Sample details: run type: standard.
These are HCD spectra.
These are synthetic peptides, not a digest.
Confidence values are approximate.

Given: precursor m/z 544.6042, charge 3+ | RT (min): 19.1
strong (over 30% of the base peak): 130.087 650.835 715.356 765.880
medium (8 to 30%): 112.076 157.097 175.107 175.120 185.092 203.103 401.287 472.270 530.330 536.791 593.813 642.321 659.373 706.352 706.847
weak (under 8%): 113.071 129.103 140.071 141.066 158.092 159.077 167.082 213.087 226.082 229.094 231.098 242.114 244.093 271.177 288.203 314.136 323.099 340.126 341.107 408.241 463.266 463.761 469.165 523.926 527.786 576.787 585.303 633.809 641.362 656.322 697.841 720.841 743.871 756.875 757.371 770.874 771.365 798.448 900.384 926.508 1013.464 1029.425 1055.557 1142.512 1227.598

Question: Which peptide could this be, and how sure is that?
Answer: TTENNEQREEIIR
Est. probability: 99%

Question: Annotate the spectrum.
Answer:
- 158.092: y1-NH3
- 175.107: a2
- 175.120: y1
- 185.092: b2-H2O
- 203.103: b2
- 213.087: internal TE-H2O
- 226.082: internal EN-H2O
- 229.094: internal NN
- 231.098: internal TE
- 244.093: internal EN
- 271.177: y2-NH3
- 288.203: y2
- 314.136: b3-H2O
- 401.287: y3
- 408.241: y6++
- 463.266: y7-H2O++
- 463.761: y7-NH3++
- 472.270: y7++
- 527.786: y8-H2O++
- 530.330: y4
- 536.791: y8++
- 585.303: y9-NH3++
- 593.813: y9++
- 641.362: y5-H2O
- 642.321: y10-NH3++
- 650.835: y10++
- 659.373: y5
- 706.352: y11-H2O++
- 706.847: y11-NH3++
- 715.356: y11++
- 720.841: b12-NH3++
- 756.875: y12-H2O++
- 757.371: y12-NH3++
- 765.880: y12++
- 798.448: y6-NH3
- 926.508: y7-NH3
- 1055.557: y8-NH3

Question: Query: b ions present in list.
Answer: b2.

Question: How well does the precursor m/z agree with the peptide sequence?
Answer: Calculated m/z 544.6043 implies an error of -0.2 ppm.